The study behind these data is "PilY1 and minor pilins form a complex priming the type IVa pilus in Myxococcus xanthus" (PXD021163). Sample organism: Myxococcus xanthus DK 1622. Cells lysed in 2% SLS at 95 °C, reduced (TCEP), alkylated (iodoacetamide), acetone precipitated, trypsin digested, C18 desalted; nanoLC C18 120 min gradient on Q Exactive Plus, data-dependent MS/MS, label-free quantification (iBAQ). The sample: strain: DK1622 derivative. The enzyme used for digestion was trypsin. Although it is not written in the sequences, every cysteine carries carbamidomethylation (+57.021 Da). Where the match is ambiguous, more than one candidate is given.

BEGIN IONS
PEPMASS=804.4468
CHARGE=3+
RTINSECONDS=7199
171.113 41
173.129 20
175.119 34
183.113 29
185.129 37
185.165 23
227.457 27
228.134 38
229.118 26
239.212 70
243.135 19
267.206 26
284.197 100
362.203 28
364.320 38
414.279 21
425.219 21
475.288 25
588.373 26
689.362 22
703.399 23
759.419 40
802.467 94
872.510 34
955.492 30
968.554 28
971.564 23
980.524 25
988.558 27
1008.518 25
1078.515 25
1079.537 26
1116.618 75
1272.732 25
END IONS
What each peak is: b2 171.113, int AL 185.129, int AGV 228.134, int VE 229.118, b3 284.197, y3 362.203, y4 475.288, y5 588.373, y6 703.399, y7 802.467, b9 955.492, y9 988.558, y11 1116.618, y13 1272.732
Likeliest peptide: AVIVEEGWALAGVGASVVDIIQSK - 0.90
Modifications: none
Formula: C109H179N27O34
Error: +3.2 ppm
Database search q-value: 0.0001
Protein: Pyruvate dehydrogenase complex, E1 component, pyruvate dehydrogenase, beta subunit (pdhB, Q1D8Y7)
Residues: 256-279
Species: Myxococcus xanthus
Measured neutral mass: 2410.319 Da
Residues whose order the peaks leave open: A1-V2, V4-A9, L10-A11, G12-V13, G14-A15, S16-V17, Q22-K24